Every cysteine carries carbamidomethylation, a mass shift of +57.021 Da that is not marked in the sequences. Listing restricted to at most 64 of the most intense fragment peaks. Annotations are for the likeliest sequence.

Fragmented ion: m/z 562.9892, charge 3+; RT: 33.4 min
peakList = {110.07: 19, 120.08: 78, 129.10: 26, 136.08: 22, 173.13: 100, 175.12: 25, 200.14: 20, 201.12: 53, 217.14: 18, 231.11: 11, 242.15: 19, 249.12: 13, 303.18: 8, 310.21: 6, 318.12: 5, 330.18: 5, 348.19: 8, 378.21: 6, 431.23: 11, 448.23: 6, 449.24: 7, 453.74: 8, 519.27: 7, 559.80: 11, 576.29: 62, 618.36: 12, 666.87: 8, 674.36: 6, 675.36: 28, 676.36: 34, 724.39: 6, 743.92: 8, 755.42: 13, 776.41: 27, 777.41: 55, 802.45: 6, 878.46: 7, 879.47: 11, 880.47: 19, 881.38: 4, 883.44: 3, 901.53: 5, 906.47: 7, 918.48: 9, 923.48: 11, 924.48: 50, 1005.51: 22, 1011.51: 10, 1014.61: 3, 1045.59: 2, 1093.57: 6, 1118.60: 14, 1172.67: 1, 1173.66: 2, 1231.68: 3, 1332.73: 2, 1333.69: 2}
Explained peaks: 175.12 y1 | 1005.51 y9 | 136.08 immonium Y | 110.07 immonium H | 242.15 b2 | 1118.60 y10 | 755.42 y7 | 618.36 y6 | 559.80 y10 2+ | 918.48 y8 | 666.87 y12 2+ | 378.21 y7 2+ | 1231.68 y11 | 1332.73 y12
Best match: IQITILSYHSSIGVR, secure
Mods: none; Error: -0.4 ppm; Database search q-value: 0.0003; From protein: Rho GTPase-activating protein 5 (ARHGAP5, Q13017); Protein positions: 829-843

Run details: Species sampled: Homo sapiens. Enzyme used for proteolysis: trypsin. Frag. method: HCD.